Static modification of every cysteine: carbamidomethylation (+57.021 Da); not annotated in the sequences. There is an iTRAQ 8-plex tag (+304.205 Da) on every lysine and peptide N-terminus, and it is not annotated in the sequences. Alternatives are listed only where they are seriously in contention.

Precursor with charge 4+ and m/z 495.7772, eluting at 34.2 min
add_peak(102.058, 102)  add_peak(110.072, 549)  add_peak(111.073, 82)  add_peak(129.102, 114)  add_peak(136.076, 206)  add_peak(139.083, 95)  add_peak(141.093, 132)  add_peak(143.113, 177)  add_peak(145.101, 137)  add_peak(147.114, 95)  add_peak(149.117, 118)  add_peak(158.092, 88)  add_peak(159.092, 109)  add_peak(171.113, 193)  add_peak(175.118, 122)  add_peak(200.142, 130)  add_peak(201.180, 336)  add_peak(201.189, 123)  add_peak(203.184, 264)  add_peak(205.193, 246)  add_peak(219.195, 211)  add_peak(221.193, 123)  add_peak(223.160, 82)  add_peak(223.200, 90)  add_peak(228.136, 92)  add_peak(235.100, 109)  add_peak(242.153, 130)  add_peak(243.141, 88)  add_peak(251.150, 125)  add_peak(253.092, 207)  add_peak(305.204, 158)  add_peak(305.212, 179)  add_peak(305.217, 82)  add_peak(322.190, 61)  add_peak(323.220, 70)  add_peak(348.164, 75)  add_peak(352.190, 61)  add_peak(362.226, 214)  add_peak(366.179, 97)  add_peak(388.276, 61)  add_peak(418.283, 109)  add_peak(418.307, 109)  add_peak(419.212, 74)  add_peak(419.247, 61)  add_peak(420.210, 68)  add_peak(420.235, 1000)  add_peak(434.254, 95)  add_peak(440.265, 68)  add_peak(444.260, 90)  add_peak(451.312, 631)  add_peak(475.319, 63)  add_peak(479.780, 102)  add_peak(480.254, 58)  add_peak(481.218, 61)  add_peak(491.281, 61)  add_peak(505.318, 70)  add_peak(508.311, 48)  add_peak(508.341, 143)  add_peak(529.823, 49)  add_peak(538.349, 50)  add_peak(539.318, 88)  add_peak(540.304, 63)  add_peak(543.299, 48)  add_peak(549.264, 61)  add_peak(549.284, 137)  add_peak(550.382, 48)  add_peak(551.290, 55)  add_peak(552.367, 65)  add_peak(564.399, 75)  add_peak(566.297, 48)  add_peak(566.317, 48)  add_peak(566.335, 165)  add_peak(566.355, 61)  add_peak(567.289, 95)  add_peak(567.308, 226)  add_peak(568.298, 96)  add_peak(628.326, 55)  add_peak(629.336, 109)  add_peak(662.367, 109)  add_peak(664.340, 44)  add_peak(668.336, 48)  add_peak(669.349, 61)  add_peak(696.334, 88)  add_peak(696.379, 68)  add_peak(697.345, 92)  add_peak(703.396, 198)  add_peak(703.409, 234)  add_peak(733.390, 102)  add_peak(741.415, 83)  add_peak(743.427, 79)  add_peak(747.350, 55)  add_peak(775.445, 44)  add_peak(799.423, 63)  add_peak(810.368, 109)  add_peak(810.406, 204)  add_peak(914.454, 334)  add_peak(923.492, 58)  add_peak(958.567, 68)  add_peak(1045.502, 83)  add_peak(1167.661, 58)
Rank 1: DFENLVAAIHDK (99%)
Share of listed intensity explained: 30%
Cleavages seen: 9 of 11
Species: Felis catus
Observed mass: 1979.080 Da
Order not shown by the fragments: E3-N4, A8-I9
Labelled peaks: 420.235 = b1, 451.312 = y1, 110.072 = H immonium, 703.409 = y3, 567.308 = b2, 810.406 = b4, 305.212 = intact tag, 479.780 = y6++, 366.179 = int IHD, 444.260 = y5++, 539.318 = a2, 958.567 = y6, 322.190 = int AIH, 491.281 = p-H2O++++, 566.355 = y2, 923.492 = b5

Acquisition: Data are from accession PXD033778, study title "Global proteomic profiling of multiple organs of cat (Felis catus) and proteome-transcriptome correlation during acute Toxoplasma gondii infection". The sample was prepared from Felis catus. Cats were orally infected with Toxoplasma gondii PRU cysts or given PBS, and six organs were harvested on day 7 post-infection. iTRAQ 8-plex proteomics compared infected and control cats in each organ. Conditions of this sample: time: 7 days post-infection. Cleaved with trypsin. Spectrometer: TripleTOF 5600.